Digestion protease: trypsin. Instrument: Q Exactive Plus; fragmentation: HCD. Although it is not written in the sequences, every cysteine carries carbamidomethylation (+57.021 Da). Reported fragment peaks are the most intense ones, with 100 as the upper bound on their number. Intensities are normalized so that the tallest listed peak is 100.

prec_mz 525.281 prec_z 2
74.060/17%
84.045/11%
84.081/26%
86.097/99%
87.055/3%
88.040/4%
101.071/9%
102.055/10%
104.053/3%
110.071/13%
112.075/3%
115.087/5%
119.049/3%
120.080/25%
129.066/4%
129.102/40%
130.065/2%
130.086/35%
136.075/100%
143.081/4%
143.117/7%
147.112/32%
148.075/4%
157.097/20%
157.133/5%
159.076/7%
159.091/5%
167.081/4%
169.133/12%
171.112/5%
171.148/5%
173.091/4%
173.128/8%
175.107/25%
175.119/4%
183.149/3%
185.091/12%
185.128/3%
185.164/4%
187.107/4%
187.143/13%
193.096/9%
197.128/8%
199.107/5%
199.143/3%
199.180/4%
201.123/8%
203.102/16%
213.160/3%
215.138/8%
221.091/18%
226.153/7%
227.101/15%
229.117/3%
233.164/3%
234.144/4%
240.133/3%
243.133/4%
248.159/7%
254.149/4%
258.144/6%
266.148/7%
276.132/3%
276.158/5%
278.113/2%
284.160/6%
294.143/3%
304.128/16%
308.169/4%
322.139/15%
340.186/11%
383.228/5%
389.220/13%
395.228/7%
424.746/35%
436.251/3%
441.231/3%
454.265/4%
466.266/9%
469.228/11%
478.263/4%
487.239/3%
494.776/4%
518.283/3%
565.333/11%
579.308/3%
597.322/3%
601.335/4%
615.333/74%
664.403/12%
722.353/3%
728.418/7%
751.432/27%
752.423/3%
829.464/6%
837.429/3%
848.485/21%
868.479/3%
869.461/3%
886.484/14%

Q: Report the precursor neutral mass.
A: 1048.547 Da [(m/z − 1.00728) × 2].

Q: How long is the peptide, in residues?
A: Residues: 9.

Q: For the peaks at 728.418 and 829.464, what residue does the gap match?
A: The residue mass of threonine (T) is 101.048, which matches the gap of 101.046.

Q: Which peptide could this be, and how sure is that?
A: YGTIPQ(+0.98)LEK
Confidence: 98%

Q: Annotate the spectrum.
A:
147.112: y1
518.283: y4
615.333: y5
308.169: y5++
728.418: y6
829.464: y7
886.484: y8
221.091: b2
322.139: b3
129.102: y1-H2O
130.086: y1-NH3
258.144: y2-H2O
597.322: y5-H2O
868.479: y8-H2O
869.461: y8-NH3
304.128: b3-H2O
193.096: a2
294.143: a3
159.076: internal-GT
187.143: internal-TI-CO
197.128: internal-TI-H2O
199.107: internal-PQ(+0.98)-CO
215.138: internal-TI
227.101: internal-PQ(+0.98)
243.133: internal-Q(+0.98)L
340.186: internal-IPQ(+0.98)
441.231: internal-TIPQ(+0.98)
469.228: internal-PQ(+0.98)LE
74.060: immonium T
84.045: immonium E-H2O
84.081: immonium K-NH3
86.097: immonium L/I
102.055: immonium E
136.075: immonium Y